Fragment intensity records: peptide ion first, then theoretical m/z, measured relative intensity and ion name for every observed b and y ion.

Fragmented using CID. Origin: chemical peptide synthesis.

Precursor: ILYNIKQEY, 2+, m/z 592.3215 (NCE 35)
182.081	10	y1
227.175	29	b2
311.124	5	y2
390.239	8	b3
437.263	3	b7^2
439.182	4	y3
479.237	28	y7^2
501.785	40	b8^2
504.282	16	b4
535.779	5	y8^2
567.277	54	y4
617.366	27	b5
680.361	17	y5
745.461	5	b6
794.404	34	y6
873.519	19	b7
957.468	100	y7
1002.562	39	b8
1070.552	6	y8

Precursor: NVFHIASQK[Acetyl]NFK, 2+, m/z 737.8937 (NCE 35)
214.119	1	b2
294.181	5	y2
361.187	7	b3
408.224	7	y3
498.246	30	b4
534.285	2	b9^2
557.804	46	y9^2
578.330	12	y4
591.307	1	b10^2
611.330	51	b5
631.338	77	y10^2
664.841	5	b11^2
680.872	7	y11^2
682.367	30	b6
706.388	12	y5
769.399	7	b7
793.420	39	y6
864.457	100	y7
897.458	5	b8
977.541	53	y8
1067.563	12	b9
1114.600	30	y9
1181.606	6	b10
1261.669	11	y10
1328.675	9	b11

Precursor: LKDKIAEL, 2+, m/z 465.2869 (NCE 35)
242.186	17	b2
243.158	17	b4^2
261.145	5	y2
332.182	4	y3
335.218	6	b6^2
357.213	9	b3
399.740	40	b7^2
408.745	55	y7^2
445.266	3	y4
485.308	5	b4
573.361	9	y5
598.392	10	b5
669.429	17	b6
688.388	100	y6
798.472	20	b7
816.483	9	y7

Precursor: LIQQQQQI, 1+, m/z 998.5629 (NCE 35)
355.234	5	b3
388.219	4	y3
483.293	12	b4
516.278	9	y4
611.351	43	b5
644.336	14	y5
739.410	62	b6
772.395	24	y6
867.468	100	b7
885.479	4	y7